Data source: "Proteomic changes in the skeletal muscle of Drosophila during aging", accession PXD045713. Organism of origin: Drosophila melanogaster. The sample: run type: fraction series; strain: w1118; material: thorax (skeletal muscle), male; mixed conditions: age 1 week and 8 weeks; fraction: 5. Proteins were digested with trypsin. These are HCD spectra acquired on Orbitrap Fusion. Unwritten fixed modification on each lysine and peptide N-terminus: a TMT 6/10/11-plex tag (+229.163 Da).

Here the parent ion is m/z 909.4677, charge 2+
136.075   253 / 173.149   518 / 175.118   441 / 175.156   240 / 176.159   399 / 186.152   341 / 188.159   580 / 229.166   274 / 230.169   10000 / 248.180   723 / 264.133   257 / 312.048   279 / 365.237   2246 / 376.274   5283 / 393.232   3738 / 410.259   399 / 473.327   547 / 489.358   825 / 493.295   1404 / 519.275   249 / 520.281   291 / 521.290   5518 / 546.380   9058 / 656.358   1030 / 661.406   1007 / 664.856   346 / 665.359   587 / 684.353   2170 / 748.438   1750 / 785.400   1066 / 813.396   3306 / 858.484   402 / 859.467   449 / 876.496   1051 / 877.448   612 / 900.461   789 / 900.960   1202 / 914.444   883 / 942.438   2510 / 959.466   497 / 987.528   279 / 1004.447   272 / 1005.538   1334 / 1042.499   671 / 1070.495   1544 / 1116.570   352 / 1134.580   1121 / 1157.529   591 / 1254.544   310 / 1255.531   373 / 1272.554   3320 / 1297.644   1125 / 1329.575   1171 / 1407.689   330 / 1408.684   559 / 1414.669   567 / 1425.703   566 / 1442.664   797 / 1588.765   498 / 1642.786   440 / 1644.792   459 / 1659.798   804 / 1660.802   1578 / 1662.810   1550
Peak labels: 136.075 immonium Y, 230.169 intact tag, 365.237 a1, 376.274 y1, 393.232 b1, 489.358 y2, 493.295 a2, 521.290 b2, 546.380 y3, 656.358 a3, 661.406 y4, 684.353 b3, 748.438 y5, 785.400 a4, 813.396 b4, 858.484 y6-H2O, 859.467 y6-NH3, 876.496 y6, 900.461 prec-H2O^2, 900.960 prec-NH3^2, 914.444 a5, 942.438 b5, 987.528 y7-H2O, 1005.538 y7, 1042.499 a6, 1070.495 b6, 1116.570 y8-H2O, 1134.580 y8, 1157.529 b7, 1254.544 b8-H2O, 1255.531 b8-NH3, 1272.554 b8, 1297.644 y9, 1329.575 b9, 1407.689 y10-H2O, 1408.684 y10-NH3, 1414.669 a10, 1425.703 y10, 1442.664 b10
Call: YQYEEQSDGIK
Conf.: almost certain
Other candidates: none
PTMs: only the fixed ones; Formula: C75[13C]8H126N16[15N]2O27; Error: -2.2 ppm; Share of listed intensity explained: 84%; Species: Drosophila melanogaster; Observed mass: 1816.921 Da